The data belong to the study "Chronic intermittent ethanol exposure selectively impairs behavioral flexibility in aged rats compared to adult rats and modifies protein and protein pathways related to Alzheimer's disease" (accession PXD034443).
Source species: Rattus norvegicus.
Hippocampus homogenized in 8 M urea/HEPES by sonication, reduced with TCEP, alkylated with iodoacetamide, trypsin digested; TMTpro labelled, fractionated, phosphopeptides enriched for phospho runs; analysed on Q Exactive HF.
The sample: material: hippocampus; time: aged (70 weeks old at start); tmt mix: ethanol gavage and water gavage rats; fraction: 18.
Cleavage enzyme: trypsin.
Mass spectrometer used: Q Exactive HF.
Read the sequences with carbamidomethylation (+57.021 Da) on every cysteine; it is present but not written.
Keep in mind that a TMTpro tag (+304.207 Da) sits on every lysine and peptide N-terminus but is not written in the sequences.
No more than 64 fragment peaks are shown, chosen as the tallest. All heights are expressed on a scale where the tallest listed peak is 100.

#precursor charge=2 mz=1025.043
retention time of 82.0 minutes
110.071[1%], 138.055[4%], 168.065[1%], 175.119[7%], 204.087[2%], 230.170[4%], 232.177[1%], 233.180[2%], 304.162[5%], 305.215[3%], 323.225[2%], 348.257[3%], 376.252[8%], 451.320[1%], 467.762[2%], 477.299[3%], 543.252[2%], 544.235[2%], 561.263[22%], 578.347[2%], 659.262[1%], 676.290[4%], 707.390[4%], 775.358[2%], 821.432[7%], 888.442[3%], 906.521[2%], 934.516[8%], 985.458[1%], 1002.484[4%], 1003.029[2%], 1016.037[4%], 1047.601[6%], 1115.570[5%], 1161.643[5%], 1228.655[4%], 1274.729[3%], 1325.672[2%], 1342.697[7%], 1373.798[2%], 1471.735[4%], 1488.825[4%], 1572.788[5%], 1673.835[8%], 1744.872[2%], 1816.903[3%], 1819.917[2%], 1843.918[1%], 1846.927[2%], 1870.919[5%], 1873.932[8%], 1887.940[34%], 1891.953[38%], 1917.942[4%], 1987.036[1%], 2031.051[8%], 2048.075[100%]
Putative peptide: ATTENLLNLVDQEER
Estimated confidence: very strong
Elemental formula: C80[13C]7H146N22[15N]2O32
Matched intensity: 40%
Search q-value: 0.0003
Precursor neutral mass: 2048.071 Da
Peak labels:
110.071[1%] (none), 138.055[4%] (none), 168.065[1%] (none), 175.119[7%] (y1), 204.087[2%] (none), 230.170[4%] (none), 232.177[1%] (none), 233.180[2%] (none), 304.162[5%] (y2), 305.215[3%] (tag ion), 323.225[2%] (none), 348.257[3%] (a1), 376.252[8%] (b1), 451.320[1%] (none), 467.762[2%] (none), 477.299[3%] (b2), 543.252[2%] (y4-H2O), 544.235[2%] (y4-NH3), 561.263[22%] (y4), 578.347[2%] (b3), 659.262[1%] (y5-NH3), 676.290[4%] (y5), 707.390[4%] (b4), 775.358[2%] (y6), 821.432[7%] (b5), 888.442[3%] (y7), 906.521[2%] (a6), 934.516[8%] (b6), 985.458[1%] (y8-NH3), 1002.484[4%] (y8), 1003.029[2%] (none), 1016.037[4%] (parent-H2O²⁺), 1047.601[6%] (b7), 1115.570[5%] (y9), 1161.643[5%] (b8), 1228.655[4%] (y10), 1274.729[3%] (b9), 1325.672[2%] (y11-NH3), 1342.697[7%] (y11), 1373.798[2%] (b10), 1471.735[4%] (y12), 1488.825[4%] (b11), 1572.788[5%] (y13), 1673.835[8%] (y14), 1744.872[2%] (none), 1816.903[3%] (none), 1819.917[2%] (none), 1843.918[1%] (none), 1846.927[2%] (none), 1870.919[5%] (none), 1873.932[8%] (none), 1887.940[34%] (none), 1891.953[38%] (none), 1917.942[4%] (none), 1987.036[1%] (none), 2031.051[8%] (none), 2048.075[100%] (none)